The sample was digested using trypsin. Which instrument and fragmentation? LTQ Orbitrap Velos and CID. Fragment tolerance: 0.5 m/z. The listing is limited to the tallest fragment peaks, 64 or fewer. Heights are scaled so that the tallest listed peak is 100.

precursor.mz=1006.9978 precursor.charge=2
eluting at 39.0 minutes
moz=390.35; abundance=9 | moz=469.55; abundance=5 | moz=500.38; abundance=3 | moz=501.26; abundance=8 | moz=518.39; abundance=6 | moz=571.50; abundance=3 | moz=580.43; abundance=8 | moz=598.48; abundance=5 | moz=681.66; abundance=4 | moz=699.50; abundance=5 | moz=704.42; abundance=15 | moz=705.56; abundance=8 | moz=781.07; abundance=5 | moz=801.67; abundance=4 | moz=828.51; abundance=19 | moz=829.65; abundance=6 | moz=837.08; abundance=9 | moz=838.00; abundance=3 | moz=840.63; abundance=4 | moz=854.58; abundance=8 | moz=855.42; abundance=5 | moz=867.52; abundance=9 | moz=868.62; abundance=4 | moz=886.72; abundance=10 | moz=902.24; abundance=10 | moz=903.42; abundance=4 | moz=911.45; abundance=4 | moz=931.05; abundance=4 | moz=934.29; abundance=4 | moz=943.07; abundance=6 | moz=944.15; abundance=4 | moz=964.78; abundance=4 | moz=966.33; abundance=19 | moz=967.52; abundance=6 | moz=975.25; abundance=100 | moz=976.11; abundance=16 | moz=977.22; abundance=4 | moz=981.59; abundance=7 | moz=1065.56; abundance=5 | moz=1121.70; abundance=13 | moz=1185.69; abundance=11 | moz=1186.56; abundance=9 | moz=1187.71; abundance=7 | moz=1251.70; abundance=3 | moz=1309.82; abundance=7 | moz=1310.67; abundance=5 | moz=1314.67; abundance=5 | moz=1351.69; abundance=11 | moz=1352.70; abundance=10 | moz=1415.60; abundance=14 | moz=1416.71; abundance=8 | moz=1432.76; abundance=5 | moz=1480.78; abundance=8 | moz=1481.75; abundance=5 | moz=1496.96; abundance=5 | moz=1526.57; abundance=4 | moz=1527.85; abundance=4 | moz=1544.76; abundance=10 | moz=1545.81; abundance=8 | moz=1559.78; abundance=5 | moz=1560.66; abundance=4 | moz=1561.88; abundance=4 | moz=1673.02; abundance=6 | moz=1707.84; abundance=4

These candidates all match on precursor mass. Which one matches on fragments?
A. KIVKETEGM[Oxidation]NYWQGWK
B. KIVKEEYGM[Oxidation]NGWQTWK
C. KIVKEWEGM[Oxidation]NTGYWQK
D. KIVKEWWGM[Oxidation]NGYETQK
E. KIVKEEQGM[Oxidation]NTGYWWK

The answer is A. The counts of b and y ions that match are 20 for A, 10 for B, 10 for C, 9 for D and 11 for E.

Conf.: near certain
Assigned peaks:
390.35	y3
469.55	b4
500.38	y4-H2O
501.26	y4-NH3
518.39	y4
580.43	b5-H2O
598.48	b5
681.66	b6-H2O
699.50	b6
704.42	y5
705.56	y5 M+1
828.51	b7
829.65	b7 M+1
837.08	y13++
867.52	y6
886.72	y14++
943.07	y15++
981.59	y7
1185.69	y9
1186.56	y9 M+1
1309.82	b11
1310.67	b11 M+1
1314.67	y10
1415.60	y11
1416.71	y11 M+1
1527.85	y12-NH3
1544.76	y12
1545.81	y12 M+1
1673.02	y13